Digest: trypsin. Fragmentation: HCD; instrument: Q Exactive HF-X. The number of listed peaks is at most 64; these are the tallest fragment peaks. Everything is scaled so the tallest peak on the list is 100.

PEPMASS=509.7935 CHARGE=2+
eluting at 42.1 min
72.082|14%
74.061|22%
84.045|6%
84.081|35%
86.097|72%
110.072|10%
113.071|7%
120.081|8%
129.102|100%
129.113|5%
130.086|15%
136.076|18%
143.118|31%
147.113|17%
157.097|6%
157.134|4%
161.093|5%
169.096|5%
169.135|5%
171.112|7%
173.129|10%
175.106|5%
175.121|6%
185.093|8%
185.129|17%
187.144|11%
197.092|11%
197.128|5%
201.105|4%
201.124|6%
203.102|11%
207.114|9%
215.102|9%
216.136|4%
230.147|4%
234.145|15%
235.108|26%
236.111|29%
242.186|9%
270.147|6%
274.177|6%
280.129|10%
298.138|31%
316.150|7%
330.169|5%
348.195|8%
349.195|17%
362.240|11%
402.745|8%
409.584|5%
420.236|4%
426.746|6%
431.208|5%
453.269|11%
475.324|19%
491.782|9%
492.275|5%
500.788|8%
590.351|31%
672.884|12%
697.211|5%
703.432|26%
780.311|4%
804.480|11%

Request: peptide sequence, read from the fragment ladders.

Neutral mass 1017.572 Da (precursor m/z 509.7935, 2+).

y ladder from the C-terminus, baseline water + proton = 19.018:
y1 147.113: +128.095 = K
y2 234.145: +87.032 = S
y3 362.240: +128.095 = K
y4 475.324: +113.084 = L/I
y5 590.351: +115.027 = D
y6 703.432: +113.081 = L/I
y7 804.480: +101.048 = T
Last y ion to whole peptide (MH+): 214.10 = a gap that fits D + V (order open)

b ions read from the N-terminal end; the starting point is a proton (1.007):
b2 215.102: +214.095 = a gap that fits D + V (order open)
b3 316.150: +101.048 = T

The steps fix <214.095>TLDLKSK, where a mass stands for residues that they leave open. Read L as L or I.

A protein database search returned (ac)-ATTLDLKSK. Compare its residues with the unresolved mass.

The gap of 214.095 is (ac)-AT, calculated 214.095.
Peptide mass: 1017.571 Da (calculated).

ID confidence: 0.99
Fragment matches: y1-H2O = 129.10 | immonium L/I = 86.10 | immonium K-NH3 = 84.08 | y5 = 590.35 | b3-H2O = 298.14 | y6 = 703.43 | immonium T = 74.06 | y4 = 475.32 | y1 = 147.11 | y2 = 234.15 | y1-NH3 = 130.09 | y8++ = 453.27 | b2-H2O = 197.09 | y3 = 362.24 | y7 = 804.48 | b2 = 215.10 | y7++ = 402.75 | precursor-H2O++ = 500.79 | b3 = 316.15 | y2-H2O = 216.14